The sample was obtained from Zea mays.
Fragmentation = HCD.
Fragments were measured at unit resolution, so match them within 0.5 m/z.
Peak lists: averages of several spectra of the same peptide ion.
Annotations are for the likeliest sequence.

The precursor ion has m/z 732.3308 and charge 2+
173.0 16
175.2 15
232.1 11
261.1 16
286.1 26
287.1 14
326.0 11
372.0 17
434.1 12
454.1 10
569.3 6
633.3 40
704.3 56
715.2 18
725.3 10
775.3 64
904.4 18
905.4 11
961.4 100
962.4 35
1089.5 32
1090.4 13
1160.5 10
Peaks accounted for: 175.2 = y1, 232.1 = y2, 434.1 = y4, 633.3 = y7, 704.3 = y8, 775.3 = y9, 904.4 = y10, 961.4 = y11, 1089.5 = y12, 1160.5 = y13, 286.1 = b3-H2O or y3-NH3, 905.4 = y10+i, 962.4 = y11+i, 1090.4 = y12+i
Shortlist:
- SESAQGEAAAGAMAGR: 0.99
PTMs: none
Chemical formula: C56H94N20O24S
Bond coverage: 10 of 15
Residues the ladder does not order: S1-S3, A10-A12, M13-A14